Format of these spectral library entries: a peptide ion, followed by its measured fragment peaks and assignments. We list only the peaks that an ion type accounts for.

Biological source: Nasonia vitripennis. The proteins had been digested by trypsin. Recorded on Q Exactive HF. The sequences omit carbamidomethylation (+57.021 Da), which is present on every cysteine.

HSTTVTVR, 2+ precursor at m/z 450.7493
72.081[1442] = imm. V
74.061[205] = imm. T
110.072[10000] = imm. H
112.087[248] = imm. R-NH3
158.092[191] = y1-NH3
175.119[2659] = y1
197.104[480] = a2
207.088[896] = b2-H2O
225.098[3350] = b2
274.188[172] = y2
358.209[140] = y3-NH3
375.235[179] = y3
441.743[3438] = parent-H2O(2+)
474.301[143] = y4
575.351[514] = y5
676.398[1766] = y6
763.429[1760] = y7
Confidence: very high, 99%

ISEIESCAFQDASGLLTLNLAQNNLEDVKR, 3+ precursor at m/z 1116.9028
243.134[2136] = EI internal
303.213[1357] = y2
312.155[10000] = b3-H2O
319.106[540] = SCA internal
330.166[8896] = b3
354.165[441] = EIE-H2O internal
372.177[464] = EIE internal
402.282[3049] = y3
415.254[2303] = a4
425.237[825] = b4-H2O
443.251[2605] = b4
459.207[3838] = SEIE internal
517.310[1986] = y4
554.277[1383] = b5-H2O
572.293[1721] = b5
593.811[1382] = y10(2+)
646.344[1381] = y5
659.326[510] = b6
707.365[1044] = y12(2+)
759.426[1090] = y6
814.428[1274] = y14(2+)
870.981[531] = y15(2+)
872.372[464] = b8-H2O
873.491[1886] = y7
890.383[1196] = b8
956.032[1047] = y17(2+)
987.519[3684] = y8
999.551[1647] = y18(2+)
1035.071[2349] = y19(2+)
1037.447[1087] = b9
1092.588[3213] = y20(2+)
1098.551[1416] = y9-NH3
1148.113[1893] = y21-NH3(2+)
1156.619[4360] = y21(2+)
1165.528[862] = b10
1169.591[500] = y10-NH3
1186.619[6885] = y10
1221.621[898] = y22-NH3(2+)
1230.152[6348] = y22(2+)
1257.146[1224] = y23-NH3(2+)
1265.664[4683] = y23(2+)
1266.164[7949] = y23(2+) M+1
1280.560[504] = b11
1282.654[423] = y11-NH3
1299.698[2896] = y11
1337.157[784] = y24-NH3(2+)
1345.686[3445] = y24(2+)
1380.667[1550] = y25-NH3(2+)
1389.189[6694] = y25(2+)
1396.706[1100] = y12-NH3
1413.740[6572] = y12
1444.700[1688] = y26-H2O(2+)
1453.706[4631] = y26(2+)
1495.662[434] = b14
1510.250[1257] = y27(2+)
1526.840[3391] = y13
1574.771[425] = y28(2+)
1627.872[5649] = y14
1740.964[3196] = y15
1911.053[1334] = y17
1998.076[1373] = y18
2069.111[967] = y19
2070.130[1432] = y19 M+1
Confidence: high, 90%

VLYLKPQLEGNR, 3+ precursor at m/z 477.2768
101.071[225] = imm. Q
102.055[109] = imm. E
136.075[2581] = imm. Y
175.119[531] = y1
185.164[5420] = a2
213.159[1461] = b2
226.118[302] = PQ internal
242.185[1240] = LK internal
249.159[2218] = LY-CO internal
277.154[1250] = LY internal
339.202[119] = PQL internal
346.181[589] = y3
407.214[1350] = y7(2+)
462.750[136] = y8-NH3(2+)
471.261[2218] = y8(2+)
475.223[299] = y4
527.802[646] = y9(2+)
588.308[567] = y5
609.333[1914] = y10(2+)
665.878[712] = y11(2+)
716.368[263] = y6
796.391[363] = y7-NH3
813.419[10000] = y7
941.514[867] = y8
1054.605[208] = y9
Confidence: very high, 99%